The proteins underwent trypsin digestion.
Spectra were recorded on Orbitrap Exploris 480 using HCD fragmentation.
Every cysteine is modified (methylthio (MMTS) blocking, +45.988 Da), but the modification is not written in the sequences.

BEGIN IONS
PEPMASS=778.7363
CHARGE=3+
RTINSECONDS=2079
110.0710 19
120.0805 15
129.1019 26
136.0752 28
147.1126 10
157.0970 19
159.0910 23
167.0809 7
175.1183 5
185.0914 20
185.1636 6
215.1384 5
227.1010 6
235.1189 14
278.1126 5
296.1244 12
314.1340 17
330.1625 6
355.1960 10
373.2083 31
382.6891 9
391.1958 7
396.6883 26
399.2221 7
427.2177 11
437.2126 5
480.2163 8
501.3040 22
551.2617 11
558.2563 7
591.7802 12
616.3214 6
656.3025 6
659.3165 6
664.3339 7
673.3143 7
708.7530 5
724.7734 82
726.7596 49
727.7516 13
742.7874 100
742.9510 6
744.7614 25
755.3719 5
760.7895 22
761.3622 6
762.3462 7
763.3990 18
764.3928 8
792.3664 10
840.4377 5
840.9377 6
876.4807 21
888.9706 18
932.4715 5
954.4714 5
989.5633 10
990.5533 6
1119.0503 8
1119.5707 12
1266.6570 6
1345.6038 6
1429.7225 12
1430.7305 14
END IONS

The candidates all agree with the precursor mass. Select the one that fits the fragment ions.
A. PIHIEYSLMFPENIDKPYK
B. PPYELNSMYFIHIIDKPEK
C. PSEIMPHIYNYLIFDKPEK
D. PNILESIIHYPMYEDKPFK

Candidate C. b and y ions that find a matching peak: 4 for A, 5 for B, 22 for C and 5 for D.

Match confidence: confident, 99%
Fragment annotation: {"110.0710": "imm(H)", "120.0805": "imm(F)", "129.1019": "y1-H2O", "136.0752": "imm(Y)", "147.1126": "y1", "157.0970": "a2", "167.0809": "b2-H2O", "185.0914": "b2", "227.1010": "internal PE", "235.1189": "internal PH", "278.1126": "internal YN", "296.1244": "b3-H2O", "314.1340": "b3", "330.1625": "internal SEI", "355.1960": "y3-H2O", "373.2083": "y3", "391.1958": "internal IYN", "396.6883": "b7²⁺", "399.2221": "a4", "427.2177": "b4", "501.3040": "y4", "558.2563": "b5", "591.7802": "b10²⁺", "616.3214": "y5", "673.3143": "b11²⁺", "763.3990": "y6", "792.3664": "b7", "840.4377": "y13²⁺", "840.9377": "y13²⁺ isotope", "876.4807": "y7", "888.9706": "y14²⁺", "954.4714": "y15²⁺", "989.5633": "y8", "1119.0503": "y18²⁺", "1266.6570": "y10", "1345.6038": "b11", "1429.7225": "y11", "1430.7305": "y11 isotope"}